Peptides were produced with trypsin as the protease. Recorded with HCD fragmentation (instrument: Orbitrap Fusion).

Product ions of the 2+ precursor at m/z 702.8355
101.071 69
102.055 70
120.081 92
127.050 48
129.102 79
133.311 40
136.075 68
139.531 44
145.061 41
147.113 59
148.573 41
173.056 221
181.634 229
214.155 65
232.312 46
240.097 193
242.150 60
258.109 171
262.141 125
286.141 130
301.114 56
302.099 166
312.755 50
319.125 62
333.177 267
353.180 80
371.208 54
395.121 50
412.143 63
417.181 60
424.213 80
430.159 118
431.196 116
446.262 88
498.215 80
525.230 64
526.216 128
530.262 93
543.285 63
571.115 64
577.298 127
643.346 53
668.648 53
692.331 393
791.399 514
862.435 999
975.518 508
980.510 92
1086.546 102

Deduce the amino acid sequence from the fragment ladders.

The precursor is at m/z 702.8355, its charge is 2+, and its neutral mass is 1403.656 Da.

The y-ion series, read from the C-terminus, with a start of 19.018 (water plus a proton):
y1 147.113: +128.095 = K
y2 262.141: +115.028 = D
y3 333.177: +71.036 = A
y4 446.262: +113.085 = L/I
y5 577.298: +131.036 = M
y6 692.331: +115.033 = D
y7 791.399: +99.068 = V
y8 862.435: +71.036 = A
y9 975.518: +113.083 = L/I
What is left from the last y ion to MH+: 429.15 = an open gap

b series, reading in from the N-terminus, initial value a proton (1.007):
b2 173.056: +172.049 = perhaps D + G (order unknown)
b3 302.099: +129.043 = E
b4 430.159: +128.060 = Q

What the steps support is <gap 172.049>EQLAVDMLADK; they leave the rest open. Mass does not tell L from I, so L stands for either.

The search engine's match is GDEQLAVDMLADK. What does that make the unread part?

GD weighs 172.048, for the gap of 172.049.
Whole peptide: calculated 1403.660 Da, measured 1403.656.

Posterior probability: 99%
Assignments: 101.07: immonium Q, 102.06: immonium E, 129.10: y1-H2O, 145.06: a2, 147.11: y1, 173.06: b2, 214.16: int QL-CO, 240.10: int EQ-H2O, 242.15: int QL, 258.11: int EQ, 262.14: y2, 286.14: int AVD, 302.10: b3, 333.18: y3, 412.14: b4-H2O, 417.18: int AVDM, 430.16: b4, 431.20: int DMLA, 446.26: y4, 525.23: b5-H2O, 526.22: b5-NH3, 543.29: y10-H2O++, 577.30: y5, 692.33: y6, 791.40: y7, 862.44: y8, 975.52: y9, 1086.55: y10-NH3